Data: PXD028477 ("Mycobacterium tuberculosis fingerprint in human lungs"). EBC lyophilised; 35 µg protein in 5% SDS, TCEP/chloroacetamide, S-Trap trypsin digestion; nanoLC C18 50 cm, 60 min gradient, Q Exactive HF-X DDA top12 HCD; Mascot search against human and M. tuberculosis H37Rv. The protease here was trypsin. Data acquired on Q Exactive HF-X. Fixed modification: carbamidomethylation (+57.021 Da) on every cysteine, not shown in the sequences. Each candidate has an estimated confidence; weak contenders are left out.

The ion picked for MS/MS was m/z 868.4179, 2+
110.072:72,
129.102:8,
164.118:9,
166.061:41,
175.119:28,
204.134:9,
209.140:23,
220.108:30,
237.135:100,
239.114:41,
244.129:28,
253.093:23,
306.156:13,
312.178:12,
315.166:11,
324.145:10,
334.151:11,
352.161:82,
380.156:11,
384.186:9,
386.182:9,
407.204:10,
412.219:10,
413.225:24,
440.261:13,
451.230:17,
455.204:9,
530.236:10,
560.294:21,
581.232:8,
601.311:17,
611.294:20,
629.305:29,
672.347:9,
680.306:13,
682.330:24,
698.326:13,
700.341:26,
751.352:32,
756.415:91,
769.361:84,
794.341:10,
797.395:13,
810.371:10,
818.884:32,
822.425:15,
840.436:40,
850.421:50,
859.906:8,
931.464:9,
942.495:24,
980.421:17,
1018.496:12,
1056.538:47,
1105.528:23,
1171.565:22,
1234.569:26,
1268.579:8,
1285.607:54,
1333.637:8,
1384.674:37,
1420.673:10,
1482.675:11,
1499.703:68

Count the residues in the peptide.
14 residues in total.

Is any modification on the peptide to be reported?
No modification to report.

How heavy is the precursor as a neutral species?
1734.821 Da [(m/z − 1.00728) × 2].

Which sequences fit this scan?
1. VHDVNDNWPVFTHR: near certain, 99%

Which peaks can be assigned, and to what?
110.072 imm(H); 175.119 y1; 209.140 a2; 237.135 b2; 239.114 internal TH; 253.093 internal HD; 312.178 y2; 334.151 b3-H2O; 352.161 b3; 386.182 internal FTH; 413.225 y3; 451.230 b4; 530.236 b9-H2O++; 560.294 y4; 680.306 b6; 756.415 y6; 794.341 b7; 810.371 y13-NH3++; 818.884 y13++; 859.906 prec-NH3++; 942.495 y7; 980.421 b8; 1056.538 y8; 1171.565 y9; 1268.579 y10-NH3; 1285.607 y10; 1384.674 y11; 1482.675 y12-NH3; 1499.703 y12

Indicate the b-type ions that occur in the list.
b2, b3, b4, b6, b7 and b8.

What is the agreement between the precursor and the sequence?
The m/z should be 868.4186 in theory, so the error is -0.8 ppm.

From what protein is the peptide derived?
Cadherin-5 (CDH5, P33151, Homo sapiens), residues 141 to 154.